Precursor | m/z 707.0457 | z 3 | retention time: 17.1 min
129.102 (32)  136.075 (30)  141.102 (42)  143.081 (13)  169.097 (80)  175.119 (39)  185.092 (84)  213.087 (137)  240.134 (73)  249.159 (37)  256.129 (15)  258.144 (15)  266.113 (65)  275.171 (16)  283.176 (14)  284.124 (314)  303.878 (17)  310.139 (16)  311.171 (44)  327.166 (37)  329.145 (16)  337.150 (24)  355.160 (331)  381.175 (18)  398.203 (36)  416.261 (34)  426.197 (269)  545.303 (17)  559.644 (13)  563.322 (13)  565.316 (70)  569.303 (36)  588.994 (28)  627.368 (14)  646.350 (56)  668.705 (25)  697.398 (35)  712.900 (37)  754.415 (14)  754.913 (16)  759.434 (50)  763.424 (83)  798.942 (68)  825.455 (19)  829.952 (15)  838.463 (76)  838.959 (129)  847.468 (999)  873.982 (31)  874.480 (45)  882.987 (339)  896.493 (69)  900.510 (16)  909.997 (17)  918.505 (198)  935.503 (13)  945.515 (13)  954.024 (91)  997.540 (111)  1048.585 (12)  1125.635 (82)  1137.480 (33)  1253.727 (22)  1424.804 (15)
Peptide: DPAAAPATGNKKTHLTELQR [0.99]
PTMs: none; Calculated mass: 2118.1182 Da; Mass error: -1.4 ppm; Backbone bonds with an ion: 17 of 19; Taxon: Homo sapiens; Observed mass: 2118.115 Da
Fragment ions: 141.102: internal PA-28; 143.081: internal AA; 169.097: internal PA; 175.119: y1; 185.092: a2; 213.087: b2; 240.134: internal PAA; 256.129: a3; 266.113: b3-18; 284.124: b3; 311.171: internal PAAA; 327.166: a4; 337.150: b4-18; 355.160: b4; 398.203: a5; 416.261: y3; 426.197: b5; 545.303: y4; 563.322: y9^2; 569.303: internal PATGNK; 627.368: y10^2; 646.350: y5; 668.705: y19^3; 712.900: y12^2; 754.415: y13-18^2; 754.913: y13-17^2; 759.434: y6; 763.424: y13^2; 798.942: y14^2; 838.463: y15-18^2; 838.959: y15-17^2; 847.468: y15^2; 873.982: y16-18^2; 874.480: y16-17^2; 882.987: y16^2; 896.493: y7; 909.997: y17-17^2; 918.505: y17^2; 945.515: y18-17^2; 954.024: y18^2; 997.540: y8; 1125.635: y9; 1253.727: y10; 1424.804: y12

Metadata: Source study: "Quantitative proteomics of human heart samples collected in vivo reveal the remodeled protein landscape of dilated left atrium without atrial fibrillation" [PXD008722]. The biological material was derived from Homo sapiens. The sample: material: right atrium biopsy; clinical group: mitral valve regurgitation; fraction: 4. The digest was prepared with trypsin. These are HCD spectra acquired on Q Exactive.